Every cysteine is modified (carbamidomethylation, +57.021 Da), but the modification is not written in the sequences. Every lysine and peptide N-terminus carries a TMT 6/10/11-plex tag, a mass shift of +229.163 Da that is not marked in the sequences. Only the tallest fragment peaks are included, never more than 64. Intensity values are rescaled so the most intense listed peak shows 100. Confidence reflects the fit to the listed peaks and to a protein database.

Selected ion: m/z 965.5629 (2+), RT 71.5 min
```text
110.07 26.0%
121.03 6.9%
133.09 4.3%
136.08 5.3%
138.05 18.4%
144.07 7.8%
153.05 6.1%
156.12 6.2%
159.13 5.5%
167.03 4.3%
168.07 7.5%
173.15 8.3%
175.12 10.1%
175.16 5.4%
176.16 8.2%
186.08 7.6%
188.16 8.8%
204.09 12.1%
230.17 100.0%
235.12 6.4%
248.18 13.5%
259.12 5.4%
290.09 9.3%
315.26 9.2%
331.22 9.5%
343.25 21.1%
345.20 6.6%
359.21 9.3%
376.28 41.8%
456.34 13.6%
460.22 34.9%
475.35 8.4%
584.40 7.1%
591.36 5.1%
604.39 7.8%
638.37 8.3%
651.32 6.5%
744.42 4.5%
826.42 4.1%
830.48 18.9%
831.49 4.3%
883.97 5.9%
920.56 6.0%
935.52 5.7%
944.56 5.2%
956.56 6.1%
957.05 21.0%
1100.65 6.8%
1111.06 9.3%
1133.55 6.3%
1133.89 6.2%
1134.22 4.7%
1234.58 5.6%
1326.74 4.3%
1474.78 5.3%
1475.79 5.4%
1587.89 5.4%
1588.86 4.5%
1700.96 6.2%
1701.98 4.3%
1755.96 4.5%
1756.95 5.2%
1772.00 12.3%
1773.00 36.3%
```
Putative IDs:
1. LLQCLSRPEEVK [secure]
PTMs: only the fixed ones
Precursor error: -0.6 ppm
Intensity explained: 42%
Bonds covered: 9 of 11
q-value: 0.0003
Source protein: C4b-binding protein alpha chain (C4BPA, Q28065)
Species: Bos taurus
Neutral mass: 1929.111 Da
Order not shown by the fragments: L5-S6, P8-E9
Assigned peaks:
  230.17 tag ion
  315.26 a1
  343.25 b1
  376.28 y1
  456.34 b2
  475.35 y2
  584.40 b3
  604.39 y3
  744.42 b4
  830.48 y5
  944.56 b6
  956.56 precursor-H2O++
  957.05 precursor-NH3++
  1100.65 b7
  1326.74 b9
  1474.78 y10
  1475.79 y10 M+1
  1587.89 y11

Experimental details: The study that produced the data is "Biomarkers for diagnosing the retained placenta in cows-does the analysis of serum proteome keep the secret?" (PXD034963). The sample under study is from Bos taurus. Sample details: material: serum; time: 12-24 h after calving; mixed groups: retained placenta and physiologic puerperium samples plus pooled internal standard. The proteins underwent trypsin digestion. Acquisition was done on Q Exactive.